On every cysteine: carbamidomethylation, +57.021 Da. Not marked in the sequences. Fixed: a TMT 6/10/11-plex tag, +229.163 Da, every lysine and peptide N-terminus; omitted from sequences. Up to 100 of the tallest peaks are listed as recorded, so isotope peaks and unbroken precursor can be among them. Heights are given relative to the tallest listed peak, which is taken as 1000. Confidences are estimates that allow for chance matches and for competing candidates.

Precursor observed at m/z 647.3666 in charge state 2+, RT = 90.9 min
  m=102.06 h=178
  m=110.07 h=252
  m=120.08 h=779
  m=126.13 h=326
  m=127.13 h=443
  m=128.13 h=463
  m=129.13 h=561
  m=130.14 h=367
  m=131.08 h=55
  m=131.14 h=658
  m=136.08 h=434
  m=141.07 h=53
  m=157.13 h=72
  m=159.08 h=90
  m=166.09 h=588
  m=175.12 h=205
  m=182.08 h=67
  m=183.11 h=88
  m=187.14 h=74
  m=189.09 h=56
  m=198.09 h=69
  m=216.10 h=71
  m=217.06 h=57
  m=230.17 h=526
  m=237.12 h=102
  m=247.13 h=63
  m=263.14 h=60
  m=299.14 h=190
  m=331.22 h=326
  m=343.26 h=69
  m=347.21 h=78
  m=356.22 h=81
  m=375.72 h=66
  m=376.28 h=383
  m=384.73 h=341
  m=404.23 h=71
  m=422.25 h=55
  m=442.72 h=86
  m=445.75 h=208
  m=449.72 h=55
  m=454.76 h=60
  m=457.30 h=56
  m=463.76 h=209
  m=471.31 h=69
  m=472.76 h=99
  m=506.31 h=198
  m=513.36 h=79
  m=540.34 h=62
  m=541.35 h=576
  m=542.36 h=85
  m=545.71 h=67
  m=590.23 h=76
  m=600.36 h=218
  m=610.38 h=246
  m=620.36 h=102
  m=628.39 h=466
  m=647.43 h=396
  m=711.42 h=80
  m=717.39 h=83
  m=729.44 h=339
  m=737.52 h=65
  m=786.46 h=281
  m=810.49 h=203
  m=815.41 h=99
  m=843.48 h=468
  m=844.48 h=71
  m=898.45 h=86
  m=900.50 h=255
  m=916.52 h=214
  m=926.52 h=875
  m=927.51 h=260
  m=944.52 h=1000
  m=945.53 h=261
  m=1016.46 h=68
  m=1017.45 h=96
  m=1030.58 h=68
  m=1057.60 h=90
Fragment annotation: 166.09 y1 +F, 237.12 y2 +A, 331.22 b1 +T, 541.35 b3 +PL, 628.39 b4 +S, 729.44 b5 +T, 786.46 b6 +G, 843.48 b7 +G, 944.52 b8 +T, 610.38 b4-H2O, 711.42 b5-H2O, 926.52 b8-H2O, 513.36 a3, 131.08 TG-CO internal, 141.07 TG-H2O internal, 159.08 TG internal, 189.09 ST internal, 198.09 TGG-H2O internal, 216.10 TGG internal, 120.08 imm(F), 230.17 intact tag, 126.13 tag reporter, 127.13 tag reporter, 128.13 tag reporter, 129.13 tag reporter, 130.14 tag reporter, 131.14 tag reporter, 542.36 b3 isotope, 844.48 b7 isotope, 927.51 b8-H2O isotope, 945.53 b8 isotope
Candidates, best first:
1. TPLSTGGTLAF: 99%
Modified residues: only the fixed ones; Theoretical neutral mass: 1292.7179 Da; Bond coverage: 9 of 10; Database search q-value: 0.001; Source protein: Transcriptional repressor p66 alpha (Gatad2a, Q8CHY6); Protein's organism: Mus musculus; Residues the ladder does not order: P2-L3

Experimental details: Species: Mus musculus. Experimental condition: material: bone marrow myeloid progenitor cells (Lineage- Sca1- Kit+); genotypes mixed: control (Elp3 floxed) and Elp3-deficient (Elp3 floxed vav-iCre), 3 each. enzyme=trypsin. Tandem mass spectra were obtained on Q Exactive.